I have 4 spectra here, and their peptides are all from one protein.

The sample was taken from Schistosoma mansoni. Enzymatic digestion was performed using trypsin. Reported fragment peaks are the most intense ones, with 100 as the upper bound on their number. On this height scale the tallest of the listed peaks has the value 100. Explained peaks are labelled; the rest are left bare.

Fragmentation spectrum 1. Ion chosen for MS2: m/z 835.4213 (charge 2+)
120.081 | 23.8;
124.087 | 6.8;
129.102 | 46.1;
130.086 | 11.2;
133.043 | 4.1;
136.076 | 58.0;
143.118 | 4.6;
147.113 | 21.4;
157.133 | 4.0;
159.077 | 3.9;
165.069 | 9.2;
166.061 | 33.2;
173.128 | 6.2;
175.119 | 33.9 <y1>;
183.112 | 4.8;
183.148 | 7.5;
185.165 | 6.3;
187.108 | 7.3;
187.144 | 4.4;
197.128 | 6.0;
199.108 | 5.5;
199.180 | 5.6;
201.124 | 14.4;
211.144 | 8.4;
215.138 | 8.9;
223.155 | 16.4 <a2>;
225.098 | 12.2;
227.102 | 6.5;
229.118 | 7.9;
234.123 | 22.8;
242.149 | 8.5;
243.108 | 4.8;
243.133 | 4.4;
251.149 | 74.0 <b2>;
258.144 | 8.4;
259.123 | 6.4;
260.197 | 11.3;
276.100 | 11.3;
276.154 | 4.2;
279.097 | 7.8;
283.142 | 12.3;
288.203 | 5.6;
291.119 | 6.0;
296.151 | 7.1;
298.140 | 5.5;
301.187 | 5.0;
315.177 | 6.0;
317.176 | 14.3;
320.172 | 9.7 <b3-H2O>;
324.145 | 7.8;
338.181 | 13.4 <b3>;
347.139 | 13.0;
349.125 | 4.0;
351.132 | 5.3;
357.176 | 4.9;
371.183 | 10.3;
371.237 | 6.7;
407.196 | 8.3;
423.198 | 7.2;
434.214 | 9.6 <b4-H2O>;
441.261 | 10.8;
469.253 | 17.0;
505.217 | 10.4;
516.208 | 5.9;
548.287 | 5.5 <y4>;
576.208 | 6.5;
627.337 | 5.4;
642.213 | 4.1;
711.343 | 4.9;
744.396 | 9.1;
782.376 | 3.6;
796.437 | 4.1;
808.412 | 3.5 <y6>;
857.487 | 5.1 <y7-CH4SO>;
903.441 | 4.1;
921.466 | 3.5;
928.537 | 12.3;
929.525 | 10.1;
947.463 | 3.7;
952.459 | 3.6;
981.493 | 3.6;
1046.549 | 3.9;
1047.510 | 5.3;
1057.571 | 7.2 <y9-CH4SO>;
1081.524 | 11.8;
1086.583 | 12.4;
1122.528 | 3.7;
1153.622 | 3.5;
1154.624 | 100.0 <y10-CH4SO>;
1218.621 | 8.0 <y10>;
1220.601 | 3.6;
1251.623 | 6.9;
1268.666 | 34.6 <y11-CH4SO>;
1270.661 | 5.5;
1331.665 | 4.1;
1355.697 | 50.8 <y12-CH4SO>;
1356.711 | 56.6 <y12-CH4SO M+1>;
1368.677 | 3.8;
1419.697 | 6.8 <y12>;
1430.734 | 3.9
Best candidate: IHSNPEAIM[+15.9949]LELMR (98%)

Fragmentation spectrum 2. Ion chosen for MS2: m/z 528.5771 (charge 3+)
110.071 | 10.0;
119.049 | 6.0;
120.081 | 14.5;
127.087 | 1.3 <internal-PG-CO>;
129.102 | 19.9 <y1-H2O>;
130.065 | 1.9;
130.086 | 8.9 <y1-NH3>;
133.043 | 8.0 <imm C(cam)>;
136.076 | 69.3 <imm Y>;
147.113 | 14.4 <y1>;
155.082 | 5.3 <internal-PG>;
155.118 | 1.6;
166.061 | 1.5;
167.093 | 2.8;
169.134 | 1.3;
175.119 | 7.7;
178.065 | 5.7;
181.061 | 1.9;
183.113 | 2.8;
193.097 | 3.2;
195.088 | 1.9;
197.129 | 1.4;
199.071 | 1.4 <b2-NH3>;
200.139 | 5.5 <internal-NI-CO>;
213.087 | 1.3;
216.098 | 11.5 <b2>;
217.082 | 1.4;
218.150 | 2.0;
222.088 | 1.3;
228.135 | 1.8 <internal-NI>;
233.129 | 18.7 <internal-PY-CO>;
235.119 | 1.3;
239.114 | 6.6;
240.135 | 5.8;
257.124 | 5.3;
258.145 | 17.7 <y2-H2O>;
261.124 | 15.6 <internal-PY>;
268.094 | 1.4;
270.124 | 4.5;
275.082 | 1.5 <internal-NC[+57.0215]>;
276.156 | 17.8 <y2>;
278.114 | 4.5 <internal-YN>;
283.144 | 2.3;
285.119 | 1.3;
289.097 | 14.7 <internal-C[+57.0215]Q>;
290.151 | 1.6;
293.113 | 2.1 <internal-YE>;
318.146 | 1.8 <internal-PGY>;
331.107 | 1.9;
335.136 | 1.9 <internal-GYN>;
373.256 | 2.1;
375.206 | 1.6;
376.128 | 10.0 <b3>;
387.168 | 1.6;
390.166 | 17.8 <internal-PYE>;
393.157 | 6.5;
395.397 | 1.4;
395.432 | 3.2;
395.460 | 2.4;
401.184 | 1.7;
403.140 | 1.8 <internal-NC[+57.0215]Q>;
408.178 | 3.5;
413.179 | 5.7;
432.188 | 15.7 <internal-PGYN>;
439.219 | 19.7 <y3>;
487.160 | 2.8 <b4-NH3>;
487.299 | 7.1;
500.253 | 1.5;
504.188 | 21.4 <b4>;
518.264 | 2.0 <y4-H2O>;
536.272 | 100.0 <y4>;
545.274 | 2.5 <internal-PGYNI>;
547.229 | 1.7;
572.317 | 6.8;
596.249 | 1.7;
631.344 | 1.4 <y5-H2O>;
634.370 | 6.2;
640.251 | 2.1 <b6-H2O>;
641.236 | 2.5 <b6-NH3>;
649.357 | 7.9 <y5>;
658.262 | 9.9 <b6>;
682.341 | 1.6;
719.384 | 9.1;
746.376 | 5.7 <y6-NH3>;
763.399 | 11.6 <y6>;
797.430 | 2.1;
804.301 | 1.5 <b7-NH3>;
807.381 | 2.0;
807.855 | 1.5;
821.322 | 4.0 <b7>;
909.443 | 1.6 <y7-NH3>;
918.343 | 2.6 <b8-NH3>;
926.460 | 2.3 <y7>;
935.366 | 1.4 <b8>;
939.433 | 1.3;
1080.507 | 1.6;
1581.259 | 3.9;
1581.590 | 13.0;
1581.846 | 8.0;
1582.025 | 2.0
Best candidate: TNC[+57.0215]QPGYNIPYEK (99%)

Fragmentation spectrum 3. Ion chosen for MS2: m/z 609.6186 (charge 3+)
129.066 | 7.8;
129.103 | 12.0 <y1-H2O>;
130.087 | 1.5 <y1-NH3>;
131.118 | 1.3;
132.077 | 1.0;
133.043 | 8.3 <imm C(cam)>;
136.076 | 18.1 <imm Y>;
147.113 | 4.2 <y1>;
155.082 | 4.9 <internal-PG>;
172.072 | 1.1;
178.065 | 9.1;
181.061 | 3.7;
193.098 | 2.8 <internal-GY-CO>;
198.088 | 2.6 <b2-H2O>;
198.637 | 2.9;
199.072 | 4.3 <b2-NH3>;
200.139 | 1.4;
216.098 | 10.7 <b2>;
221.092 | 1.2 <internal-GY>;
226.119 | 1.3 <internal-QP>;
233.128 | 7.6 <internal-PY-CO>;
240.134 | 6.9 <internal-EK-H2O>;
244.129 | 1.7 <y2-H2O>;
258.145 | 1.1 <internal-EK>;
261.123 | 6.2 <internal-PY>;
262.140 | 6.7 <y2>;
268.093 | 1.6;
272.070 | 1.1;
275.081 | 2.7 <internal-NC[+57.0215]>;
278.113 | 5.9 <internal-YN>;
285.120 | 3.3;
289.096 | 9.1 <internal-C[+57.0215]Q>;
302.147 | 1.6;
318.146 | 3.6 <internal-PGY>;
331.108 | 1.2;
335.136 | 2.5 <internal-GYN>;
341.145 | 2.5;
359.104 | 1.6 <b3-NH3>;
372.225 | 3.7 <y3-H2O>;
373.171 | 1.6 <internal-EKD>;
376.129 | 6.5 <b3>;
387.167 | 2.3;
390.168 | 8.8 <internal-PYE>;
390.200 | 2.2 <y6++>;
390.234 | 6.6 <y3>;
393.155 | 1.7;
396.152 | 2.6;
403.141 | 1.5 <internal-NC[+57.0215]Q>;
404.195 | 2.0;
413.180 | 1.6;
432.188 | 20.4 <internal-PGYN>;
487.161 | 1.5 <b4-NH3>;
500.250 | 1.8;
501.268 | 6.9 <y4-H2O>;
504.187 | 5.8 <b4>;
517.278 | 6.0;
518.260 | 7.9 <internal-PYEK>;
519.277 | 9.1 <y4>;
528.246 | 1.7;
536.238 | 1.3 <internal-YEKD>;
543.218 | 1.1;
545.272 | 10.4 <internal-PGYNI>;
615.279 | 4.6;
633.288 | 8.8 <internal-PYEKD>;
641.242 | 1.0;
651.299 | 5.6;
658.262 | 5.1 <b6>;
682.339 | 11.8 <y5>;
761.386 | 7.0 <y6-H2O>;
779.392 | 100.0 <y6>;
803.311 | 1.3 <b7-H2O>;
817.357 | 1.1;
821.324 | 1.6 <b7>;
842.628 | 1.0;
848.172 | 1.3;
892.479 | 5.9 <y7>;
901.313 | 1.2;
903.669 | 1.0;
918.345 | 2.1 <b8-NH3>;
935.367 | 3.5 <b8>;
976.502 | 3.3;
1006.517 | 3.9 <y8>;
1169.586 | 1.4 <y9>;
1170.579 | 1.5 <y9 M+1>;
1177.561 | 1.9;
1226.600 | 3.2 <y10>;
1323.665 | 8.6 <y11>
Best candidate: TNC[+57.0215]QPGYNIPYEKDK (99%)

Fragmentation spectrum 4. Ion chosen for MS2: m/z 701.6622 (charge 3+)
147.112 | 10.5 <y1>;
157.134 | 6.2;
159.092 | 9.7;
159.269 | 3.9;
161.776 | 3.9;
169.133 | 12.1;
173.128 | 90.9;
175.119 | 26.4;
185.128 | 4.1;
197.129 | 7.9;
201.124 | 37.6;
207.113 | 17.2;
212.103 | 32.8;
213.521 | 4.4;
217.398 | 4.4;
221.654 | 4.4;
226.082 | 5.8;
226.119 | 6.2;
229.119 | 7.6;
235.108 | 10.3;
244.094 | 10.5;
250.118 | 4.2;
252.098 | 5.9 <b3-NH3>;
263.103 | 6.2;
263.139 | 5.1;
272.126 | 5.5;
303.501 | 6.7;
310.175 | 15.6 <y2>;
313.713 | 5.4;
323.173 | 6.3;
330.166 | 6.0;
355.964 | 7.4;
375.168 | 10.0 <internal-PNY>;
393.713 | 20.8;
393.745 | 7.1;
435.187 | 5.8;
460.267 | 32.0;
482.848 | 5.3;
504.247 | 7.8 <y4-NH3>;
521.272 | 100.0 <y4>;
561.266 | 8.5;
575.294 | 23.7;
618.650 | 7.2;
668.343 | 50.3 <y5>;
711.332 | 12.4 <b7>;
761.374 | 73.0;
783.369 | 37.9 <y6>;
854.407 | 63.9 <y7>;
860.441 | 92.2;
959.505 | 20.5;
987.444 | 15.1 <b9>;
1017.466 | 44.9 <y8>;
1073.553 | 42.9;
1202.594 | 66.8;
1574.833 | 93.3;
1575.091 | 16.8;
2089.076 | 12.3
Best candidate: NGPVEVDFEVYADFPNYK (99%)
Apparently also in the isolation window: TVENVVWDWVR [z=2] - 175.119 = y1; 201.124 = b2; 330.166 = b3; 460.267 = y3; 575.294 = y4; 761.374 = y5; 860.441 = y6; 959.505 = y7; 1073.553 = y8; 1202.594 = y9

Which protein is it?
Cathepsin B-like cysteine proteinase (cb2, Q95PM1).

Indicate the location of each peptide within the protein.
TNCQPGYNIPYEK (222-234), TNCQPGYNIPYEKDK (222-236), IHSNPEAIMLELMR (245-258), NGPVEVDFEVYADFPNYK (259-276).

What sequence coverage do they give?
14%, that is 47 of 347 residues.